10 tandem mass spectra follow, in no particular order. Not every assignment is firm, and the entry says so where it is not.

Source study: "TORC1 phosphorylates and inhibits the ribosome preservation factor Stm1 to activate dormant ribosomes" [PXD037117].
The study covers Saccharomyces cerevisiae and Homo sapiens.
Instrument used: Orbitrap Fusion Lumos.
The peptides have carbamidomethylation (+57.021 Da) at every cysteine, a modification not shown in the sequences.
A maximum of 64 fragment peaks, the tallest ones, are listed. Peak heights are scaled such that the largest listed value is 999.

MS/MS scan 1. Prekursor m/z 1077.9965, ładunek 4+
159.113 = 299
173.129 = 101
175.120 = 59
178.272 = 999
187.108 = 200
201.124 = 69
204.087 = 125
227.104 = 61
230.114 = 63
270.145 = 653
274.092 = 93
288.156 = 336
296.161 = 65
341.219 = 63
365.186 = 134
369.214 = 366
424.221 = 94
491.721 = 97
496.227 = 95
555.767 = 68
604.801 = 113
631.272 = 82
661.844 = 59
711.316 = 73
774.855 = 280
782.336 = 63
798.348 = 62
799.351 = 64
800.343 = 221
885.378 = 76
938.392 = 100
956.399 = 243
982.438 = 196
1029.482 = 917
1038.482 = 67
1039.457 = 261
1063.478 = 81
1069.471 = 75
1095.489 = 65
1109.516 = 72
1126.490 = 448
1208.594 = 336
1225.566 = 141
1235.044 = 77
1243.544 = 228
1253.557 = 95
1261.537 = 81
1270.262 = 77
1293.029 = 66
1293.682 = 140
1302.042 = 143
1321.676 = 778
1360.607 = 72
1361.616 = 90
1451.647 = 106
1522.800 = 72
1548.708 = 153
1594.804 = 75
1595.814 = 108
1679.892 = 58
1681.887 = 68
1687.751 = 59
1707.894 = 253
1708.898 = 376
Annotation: nothing assigned
Putative peptide: unidentified

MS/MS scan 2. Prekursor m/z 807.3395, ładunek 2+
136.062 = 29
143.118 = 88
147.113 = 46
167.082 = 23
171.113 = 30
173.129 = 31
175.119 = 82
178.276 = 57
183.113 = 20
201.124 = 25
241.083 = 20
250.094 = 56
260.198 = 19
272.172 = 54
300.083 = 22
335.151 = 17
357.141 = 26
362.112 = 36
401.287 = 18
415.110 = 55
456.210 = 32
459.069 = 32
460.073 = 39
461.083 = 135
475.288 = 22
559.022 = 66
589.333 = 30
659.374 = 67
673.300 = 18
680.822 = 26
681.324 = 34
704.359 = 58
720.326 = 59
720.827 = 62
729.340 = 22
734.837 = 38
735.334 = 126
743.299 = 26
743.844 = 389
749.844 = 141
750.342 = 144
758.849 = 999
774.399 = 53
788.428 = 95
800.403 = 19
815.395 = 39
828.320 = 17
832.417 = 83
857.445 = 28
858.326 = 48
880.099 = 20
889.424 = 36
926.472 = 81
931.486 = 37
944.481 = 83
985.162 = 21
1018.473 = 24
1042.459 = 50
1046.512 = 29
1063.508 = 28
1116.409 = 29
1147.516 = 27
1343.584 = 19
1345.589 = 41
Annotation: nothing assigned
Putative peptide: no peptide assigned

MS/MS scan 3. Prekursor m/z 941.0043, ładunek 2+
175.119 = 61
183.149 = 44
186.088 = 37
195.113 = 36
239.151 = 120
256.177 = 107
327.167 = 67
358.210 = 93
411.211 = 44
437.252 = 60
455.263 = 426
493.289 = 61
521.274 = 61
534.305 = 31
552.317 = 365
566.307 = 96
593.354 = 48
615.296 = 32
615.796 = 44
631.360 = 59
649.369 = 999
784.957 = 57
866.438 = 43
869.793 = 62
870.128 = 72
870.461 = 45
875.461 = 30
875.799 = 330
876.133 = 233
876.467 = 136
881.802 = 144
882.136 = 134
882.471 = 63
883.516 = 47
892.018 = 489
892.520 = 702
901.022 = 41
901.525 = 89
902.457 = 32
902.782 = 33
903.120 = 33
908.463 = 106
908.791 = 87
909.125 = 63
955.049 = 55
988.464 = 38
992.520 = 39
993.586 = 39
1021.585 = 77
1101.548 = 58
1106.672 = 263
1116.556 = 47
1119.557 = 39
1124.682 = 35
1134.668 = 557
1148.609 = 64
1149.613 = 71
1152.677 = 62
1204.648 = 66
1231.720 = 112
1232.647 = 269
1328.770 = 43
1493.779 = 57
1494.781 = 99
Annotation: nothing assigned
Putative peptide: unidentified

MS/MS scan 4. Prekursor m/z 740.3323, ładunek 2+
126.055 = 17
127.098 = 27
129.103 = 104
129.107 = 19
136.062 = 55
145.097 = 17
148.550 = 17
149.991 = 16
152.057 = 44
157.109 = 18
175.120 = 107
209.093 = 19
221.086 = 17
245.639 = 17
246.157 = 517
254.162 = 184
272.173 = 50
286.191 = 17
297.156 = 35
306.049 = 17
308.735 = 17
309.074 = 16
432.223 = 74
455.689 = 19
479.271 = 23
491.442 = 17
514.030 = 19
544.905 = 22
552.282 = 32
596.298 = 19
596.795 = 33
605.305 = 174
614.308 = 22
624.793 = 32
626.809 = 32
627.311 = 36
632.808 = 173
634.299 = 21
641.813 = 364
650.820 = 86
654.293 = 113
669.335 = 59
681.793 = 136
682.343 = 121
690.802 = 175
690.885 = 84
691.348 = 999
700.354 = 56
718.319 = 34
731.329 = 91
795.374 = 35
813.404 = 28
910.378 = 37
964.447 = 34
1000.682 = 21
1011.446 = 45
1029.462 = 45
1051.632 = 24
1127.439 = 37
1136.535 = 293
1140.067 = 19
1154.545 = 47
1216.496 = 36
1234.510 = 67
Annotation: nothing assigned
Putative peptide: no peptide assigned

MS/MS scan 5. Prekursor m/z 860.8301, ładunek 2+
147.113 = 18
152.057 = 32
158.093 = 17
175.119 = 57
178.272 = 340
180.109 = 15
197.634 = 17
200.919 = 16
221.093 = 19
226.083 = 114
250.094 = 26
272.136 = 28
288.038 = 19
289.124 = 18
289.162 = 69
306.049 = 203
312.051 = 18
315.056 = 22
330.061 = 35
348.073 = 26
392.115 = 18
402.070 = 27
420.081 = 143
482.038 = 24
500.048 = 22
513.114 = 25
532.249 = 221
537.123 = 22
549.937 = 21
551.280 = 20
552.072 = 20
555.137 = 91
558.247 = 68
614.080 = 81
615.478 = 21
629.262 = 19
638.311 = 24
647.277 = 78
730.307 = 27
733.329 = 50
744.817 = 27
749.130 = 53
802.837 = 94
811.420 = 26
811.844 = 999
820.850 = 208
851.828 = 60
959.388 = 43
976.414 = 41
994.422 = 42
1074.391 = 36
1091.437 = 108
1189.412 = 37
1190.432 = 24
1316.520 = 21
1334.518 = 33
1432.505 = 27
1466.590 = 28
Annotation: 175.12 y1 | 289.16 y2 | 532.25 y5 | 647.28 y6 | 221.09 b2 | 1074.39 b9 | 1189.41 b10 | 1432.51 b13 | 158.09 y1-NH3 | 272.14 y2-NH3 | 629.26 y6-H2O | 558.25 y10-H3PO4(2+) | 730.31 y14-H3PO4(2+) | 733.33 b7-H3PO4 | 976.41 b9-H3PO4 | 1091.44 b10-H3PO4 | 1334.52 b13-H3PO4 | 811.84 parent-H3PO4(2+) | 851.83 parent-H2O(2+) | 1190.43 b10+i
Putative peptide: YGATDRS(ph)QDDGGENR
ID confidence: fairly high

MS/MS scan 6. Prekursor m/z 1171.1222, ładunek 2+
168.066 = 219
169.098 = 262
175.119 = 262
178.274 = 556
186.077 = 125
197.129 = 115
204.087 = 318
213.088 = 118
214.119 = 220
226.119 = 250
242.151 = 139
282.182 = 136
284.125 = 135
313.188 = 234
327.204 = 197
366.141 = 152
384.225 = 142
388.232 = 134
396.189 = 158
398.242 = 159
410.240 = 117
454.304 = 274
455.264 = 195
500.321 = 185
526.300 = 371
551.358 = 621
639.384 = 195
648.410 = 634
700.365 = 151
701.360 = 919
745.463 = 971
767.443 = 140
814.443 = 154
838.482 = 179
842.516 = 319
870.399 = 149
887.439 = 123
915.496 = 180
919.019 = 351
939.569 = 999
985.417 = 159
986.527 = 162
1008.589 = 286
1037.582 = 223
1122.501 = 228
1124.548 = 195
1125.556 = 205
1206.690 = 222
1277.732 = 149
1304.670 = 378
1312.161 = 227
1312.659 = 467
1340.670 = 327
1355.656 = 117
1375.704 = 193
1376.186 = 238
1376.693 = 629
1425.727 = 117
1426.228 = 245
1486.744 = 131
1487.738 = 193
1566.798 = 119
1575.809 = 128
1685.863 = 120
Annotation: 454.30 y4 | 551.36 y5 | 648.41 y6 | 745.46 y7 | 842.52 y8 | 939.57 y9 | 1304.67 y12 | 1375.70 y13 | 214.12 b3 | 327.20 b4 | 455.26 b5 | 526.30 b6 | 639.38 b7 | 767.44 b8 | 838.48 b9 | 1037.58 b11 | 1008.59 y10-H3PO4 | 1206.69 y12-H3PO4 | 1277.73 y13-H3PO4 | 1486.74 y14-NH3 | 169.10 int AP | 242.15 int LQ | 313.19 int ALQ | 384.23 int AALQ | 1487.74 y14-NH3+i
Putative peptide: AAALQALQAQAPTS(ph)PPPPPPPLK
ID confidence: high

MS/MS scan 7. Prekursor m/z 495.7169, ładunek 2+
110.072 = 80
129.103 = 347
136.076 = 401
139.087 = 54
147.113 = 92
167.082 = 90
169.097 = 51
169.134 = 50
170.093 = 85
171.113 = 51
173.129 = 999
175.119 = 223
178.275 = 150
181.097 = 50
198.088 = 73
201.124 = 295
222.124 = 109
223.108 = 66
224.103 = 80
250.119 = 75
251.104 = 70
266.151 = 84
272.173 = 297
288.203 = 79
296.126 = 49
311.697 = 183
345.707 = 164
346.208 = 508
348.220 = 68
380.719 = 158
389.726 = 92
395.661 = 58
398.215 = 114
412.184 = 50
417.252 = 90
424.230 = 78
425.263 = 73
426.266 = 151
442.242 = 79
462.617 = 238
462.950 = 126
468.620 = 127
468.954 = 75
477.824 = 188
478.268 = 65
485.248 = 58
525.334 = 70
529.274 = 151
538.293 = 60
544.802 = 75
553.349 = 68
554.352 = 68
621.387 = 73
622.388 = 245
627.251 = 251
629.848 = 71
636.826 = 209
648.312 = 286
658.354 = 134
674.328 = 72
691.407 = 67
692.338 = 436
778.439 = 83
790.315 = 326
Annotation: 175.12 y1 | 272.17 y2 | 627.25 y5 | 790.32 y6 | 395.66 y6(2+) | 201.12 b2 | 442.24 y4-H3PO4 | 529.27 y5-H3PO4 | 692.34 y6-H3PO4 | 173.13 a2 | 136.08 imm(Y)
Putative peptide: SLYSTS(ph)PR
ID confidence: medium
Other contenders: SLYST(ph)SPR (very low); SLYS(ph)TSPR (very low)
These differ only in where the modification sits.

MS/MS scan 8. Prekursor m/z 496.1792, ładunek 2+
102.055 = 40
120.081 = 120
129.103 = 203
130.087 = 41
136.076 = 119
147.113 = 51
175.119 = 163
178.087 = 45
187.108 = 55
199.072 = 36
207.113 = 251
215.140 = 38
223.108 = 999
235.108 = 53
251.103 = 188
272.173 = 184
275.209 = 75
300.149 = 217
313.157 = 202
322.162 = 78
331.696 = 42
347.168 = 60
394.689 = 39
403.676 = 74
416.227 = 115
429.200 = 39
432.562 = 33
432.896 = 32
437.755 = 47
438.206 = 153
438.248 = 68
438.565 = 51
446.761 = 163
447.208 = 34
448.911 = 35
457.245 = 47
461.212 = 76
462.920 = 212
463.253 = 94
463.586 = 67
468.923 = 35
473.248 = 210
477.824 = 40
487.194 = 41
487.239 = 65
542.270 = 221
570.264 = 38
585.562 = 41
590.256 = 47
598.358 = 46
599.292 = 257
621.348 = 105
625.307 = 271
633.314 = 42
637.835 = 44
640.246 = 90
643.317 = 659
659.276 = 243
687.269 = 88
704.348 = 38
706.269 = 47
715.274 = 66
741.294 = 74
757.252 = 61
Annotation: 175.12 y1 | 347.17 y3 | 461.21 y4 | 590.26 y5 | 757.25 y6 | 235.11 b2 | 659.28 y6-H3PO4 | 403.68 y7-H3PO4(2+) | 207.11 a2 | 102.06 imm(E) | 120.08 imm(F)
Putative peptide: SFS(ph)ENGDR
ID confidence: high

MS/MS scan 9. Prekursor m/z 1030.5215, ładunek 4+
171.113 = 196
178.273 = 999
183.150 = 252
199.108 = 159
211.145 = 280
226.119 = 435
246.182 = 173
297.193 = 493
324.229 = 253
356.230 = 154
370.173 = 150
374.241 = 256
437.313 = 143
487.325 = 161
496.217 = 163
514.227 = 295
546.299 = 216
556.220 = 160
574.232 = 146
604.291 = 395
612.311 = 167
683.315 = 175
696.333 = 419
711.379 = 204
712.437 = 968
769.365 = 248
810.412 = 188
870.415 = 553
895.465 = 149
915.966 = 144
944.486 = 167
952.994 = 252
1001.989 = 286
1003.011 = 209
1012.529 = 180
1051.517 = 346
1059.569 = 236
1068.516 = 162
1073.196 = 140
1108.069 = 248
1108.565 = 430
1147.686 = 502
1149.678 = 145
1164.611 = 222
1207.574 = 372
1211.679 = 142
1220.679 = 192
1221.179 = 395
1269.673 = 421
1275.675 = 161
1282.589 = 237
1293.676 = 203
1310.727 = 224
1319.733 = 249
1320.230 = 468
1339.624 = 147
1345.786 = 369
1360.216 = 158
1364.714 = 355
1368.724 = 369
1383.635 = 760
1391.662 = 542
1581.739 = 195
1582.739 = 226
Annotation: nothing assigned
Putative peptide: not identified

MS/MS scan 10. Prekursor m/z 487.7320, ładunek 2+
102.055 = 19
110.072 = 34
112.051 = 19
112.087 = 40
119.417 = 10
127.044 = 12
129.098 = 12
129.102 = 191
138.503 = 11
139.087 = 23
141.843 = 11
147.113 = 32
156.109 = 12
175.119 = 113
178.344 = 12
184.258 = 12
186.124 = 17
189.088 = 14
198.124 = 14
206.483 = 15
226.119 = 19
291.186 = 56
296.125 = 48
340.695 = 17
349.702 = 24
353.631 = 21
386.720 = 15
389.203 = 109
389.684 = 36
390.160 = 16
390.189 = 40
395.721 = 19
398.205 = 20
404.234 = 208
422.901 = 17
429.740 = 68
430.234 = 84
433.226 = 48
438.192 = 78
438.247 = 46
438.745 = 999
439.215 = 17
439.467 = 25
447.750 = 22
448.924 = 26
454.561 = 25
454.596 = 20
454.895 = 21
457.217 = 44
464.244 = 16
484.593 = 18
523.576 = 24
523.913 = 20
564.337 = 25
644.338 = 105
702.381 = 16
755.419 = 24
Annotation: nothing assigned
Putative peptide: unassigned